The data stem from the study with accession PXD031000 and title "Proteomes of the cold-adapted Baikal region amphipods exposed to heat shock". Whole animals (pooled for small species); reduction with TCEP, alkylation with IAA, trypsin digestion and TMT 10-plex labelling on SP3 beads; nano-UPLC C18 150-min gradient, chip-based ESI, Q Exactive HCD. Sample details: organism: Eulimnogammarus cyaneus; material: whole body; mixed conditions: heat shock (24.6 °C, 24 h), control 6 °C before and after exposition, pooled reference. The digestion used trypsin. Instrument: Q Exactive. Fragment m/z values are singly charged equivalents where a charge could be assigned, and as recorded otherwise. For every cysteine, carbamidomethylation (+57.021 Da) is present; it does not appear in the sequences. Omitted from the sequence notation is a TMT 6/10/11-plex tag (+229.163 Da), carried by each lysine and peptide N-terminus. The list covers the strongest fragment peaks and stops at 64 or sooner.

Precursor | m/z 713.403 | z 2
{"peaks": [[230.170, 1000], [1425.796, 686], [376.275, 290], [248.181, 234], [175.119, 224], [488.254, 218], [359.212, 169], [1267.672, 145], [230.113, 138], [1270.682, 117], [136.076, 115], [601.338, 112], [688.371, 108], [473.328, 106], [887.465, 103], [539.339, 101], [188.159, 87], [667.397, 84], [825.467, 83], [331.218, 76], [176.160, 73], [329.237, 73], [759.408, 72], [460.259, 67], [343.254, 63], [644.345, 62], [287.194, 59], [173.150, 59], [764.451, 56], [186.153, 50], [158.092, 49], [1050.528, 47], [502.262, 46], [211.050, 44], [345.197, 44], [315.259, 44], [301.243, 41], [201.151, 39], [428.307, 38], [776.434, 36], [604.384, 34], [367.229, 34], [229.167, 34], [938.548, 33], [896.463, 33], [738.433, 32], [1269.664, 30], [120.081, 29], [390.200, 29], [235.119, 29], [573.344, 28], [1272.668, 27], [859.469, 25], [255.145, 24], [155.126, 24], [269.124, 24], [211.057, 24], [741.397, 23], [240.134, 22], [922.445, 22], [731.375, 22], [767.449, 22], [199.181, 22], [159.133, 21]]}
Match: EELSAQYK
Est. probability: 99%
PTMs: only the fixed ones
Formula: C58[13C]8H106N12[15N]2O20
Calculated monoisotopic mass: 1424.7917 Da
Intensity explained: 59%
Backbone bonds with an ion: 7 of 7
Precursor neutral mass: 1424.791 Da
Stretches of unproven order: none
Matched peaks:
376.275 → y1
539.339 → y2
667.397 → y3
738.433 → y4
825.467 → y5
938.548 → y6
359.212 → b1
488.254 → b2
601.338 → b3
688.371 → b4
759.408 → b5
887.465 → b6
1050.528 → b7
741.397 → b5-H2O
331.218 → a1
460.259 → a2
573.344 → a3
859.469 → a6
1425.796 → parent
136.076 → immonium Y
230.170 → intact tag